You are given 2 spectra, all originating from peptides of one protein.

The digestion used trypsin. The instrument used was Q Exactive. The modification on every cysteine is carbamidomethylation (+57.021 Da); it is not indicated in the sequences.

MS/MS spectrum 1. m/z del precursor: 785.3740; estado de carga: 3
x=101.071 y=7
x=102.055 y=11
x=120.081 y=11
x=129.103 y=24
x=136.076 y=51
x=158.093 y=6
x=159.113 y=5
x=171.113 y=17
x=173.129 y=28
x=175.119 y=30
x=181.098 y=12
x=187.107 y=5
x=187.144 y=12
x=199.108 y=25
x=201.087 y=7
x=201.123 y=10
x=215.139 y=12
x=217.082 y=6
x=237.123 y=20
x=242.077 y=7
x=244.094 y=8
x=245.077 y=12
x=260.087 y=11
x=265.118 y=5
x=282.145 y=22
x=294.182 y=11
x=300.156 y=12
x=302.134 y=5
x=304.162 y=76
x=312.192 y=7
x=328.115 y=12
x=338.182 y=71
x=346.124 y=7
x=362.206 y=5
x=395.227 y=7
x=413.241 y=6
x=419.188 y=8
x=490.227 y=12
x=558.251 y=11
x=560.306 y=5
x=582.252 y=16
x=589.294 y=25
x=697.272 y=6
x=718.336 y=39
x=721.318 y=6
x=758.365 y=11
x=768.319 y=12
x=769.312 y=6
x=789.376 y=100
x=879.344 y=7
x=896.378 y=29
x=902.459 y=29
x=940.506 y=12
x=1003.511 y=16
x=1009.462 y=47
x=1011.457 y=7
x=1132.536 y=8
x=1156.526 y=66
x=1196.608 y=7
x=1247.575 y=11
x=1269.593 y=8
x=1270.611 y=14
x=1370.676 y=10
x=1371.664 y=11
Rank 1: SIKNEGEYSVDETIAEVADER
Confidence: confident
Competing matches: -
What each peak is:
102.055 → imm(E)
136.076 → imm(Y)
158.093 → y1-17
159.113 → int. SV-28
171.113 → int. VA
173.129 → a2
175.119 → y1
187.107 → int. SV
187.144 → int. TI-28
201.087 → int. AE
201.123 → b2
215.139 → int. TI
217.082 → int. DE-28
244.094 → int. NE
245.077 → int. DE
302.134 → int. SVD
304.162 → y2
312.192 → b3-17
328.115 → int. DET-18
346.124 → int. DET
419.188 → y3
490.227 → y4
589.294 → y5
718.336 → y6
758.365 → b7
789.376 → y7
902.459 → y8
1003.511 → y9
1247.575 → y11
Probably mixed in: TPTLFIQADEDYR, charge 2, m/z 784.88; its peaks: b2 199.108, b3 300.156, y2 338.182, b4 413.241, b5 560.306, y4 582.252, y6 768.319, y7 896.378, y8 1009.462, y9 1156.526

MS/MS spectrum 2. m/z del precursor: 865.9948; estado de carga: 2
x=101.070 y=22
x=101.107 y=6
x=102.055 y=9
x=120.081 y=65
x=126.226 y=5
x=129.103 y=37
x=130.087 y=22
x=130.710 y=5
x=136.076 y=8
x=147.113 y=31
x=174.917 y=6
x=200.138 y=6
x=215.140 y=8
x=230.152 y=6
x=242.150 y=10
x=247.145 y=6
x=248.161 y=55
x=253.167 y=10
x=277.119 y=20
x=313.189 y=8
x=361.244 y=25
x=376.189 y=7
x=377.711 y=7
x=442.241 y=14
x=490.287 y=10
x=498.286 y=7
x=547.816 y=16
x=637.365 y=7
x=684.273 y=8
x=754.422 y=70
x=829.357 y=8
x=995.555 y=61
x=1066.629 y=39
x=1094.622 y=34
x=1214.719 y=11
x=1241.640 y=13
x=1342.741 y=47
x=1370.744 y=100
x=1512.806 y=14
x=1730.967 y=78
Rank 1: IRGDIAQLQVFEITK
Confidence: confident
Competing matches: -
What each peak is:
101.070 → imm(Q)
101.107 → imm(K)
102.055 → imm(E)
120.081 → imm(F)
129.103 → y1-18
130.087 → y1-17
147.113 → y1
215.140 → int. IT
230.152 → y2-18
242.150 → int. QL
247.145 → int. VF
248.161 → y2
253.167 → b2-17
277.119 → int. FE
313.189 → int. IAQ
361.244 → y3
376.189 → int. VFE
377.711 → b7(2+)
442.241 → b4
490.287 → y4
498.286 → b9(2+)
547.816 → b10(2+)
637.365 → y5
754.422 → b7
995.555 → b9
1094.622 → b10
1342.741 → a12
1370.744 → b12

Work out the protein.
V-type ATP synthase alpha chain (atpA, S6A0N7, Treponema pedis).

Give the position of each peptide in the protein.
IRGDIAQLQVFEITK (46-60), SIKNEGEYSVDETIAEVADER (165-185).

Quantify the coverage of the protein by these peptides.
36 out of 591 residues (6%).